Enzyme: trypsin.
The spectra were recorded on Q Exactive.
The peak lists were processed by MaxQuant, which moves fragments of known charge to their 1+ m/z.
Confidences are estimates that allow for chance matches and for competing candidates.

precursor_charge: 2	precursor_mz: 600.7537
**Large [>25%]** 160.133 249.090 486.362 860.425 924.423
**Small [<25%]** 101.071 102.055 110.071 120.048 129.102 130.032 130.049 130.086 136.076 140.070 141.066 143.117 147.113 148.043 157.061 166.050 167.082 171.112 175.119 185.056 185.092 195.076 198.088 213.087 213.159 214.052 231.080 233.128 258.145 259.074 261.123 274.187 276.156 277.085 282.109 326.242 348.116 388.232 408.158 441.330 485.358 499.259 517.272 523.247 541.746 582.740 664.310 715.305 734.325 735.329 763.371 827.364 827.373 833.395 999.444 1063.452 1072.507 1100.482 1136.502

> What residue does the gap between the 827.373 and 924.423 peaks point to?
The separation is 97.050, consistent with proline (P) at residue mass 97.053.

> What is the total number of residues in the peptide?
It contains 9 residues.

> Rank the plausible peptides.
M[+15.9949]EPYM[+15.9949]ENVR (almost certain)

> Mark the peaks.
924.423 = y7 | 860.425 = y7-CH4SO | 249.090 = a2 | 277.085 = b2 | 136.076 = imm(Y) | 259.074 = b2-H2O | 664.310 = y5 | 827.373 = y6 | 233.128 = PY-CO internal | 517.272 = y4 | 175.119 = y1 | 763.371 = y6-CH4SO | 388.232 = y3 | 261.123 = PY internal | 213.087 = b2-CH4SO | 408.158 = PYM[+15.9949] internal | 274.187 = y2 | 499.259 = y4-H2O | 120.048 = a1 | 102.055 = imm(E)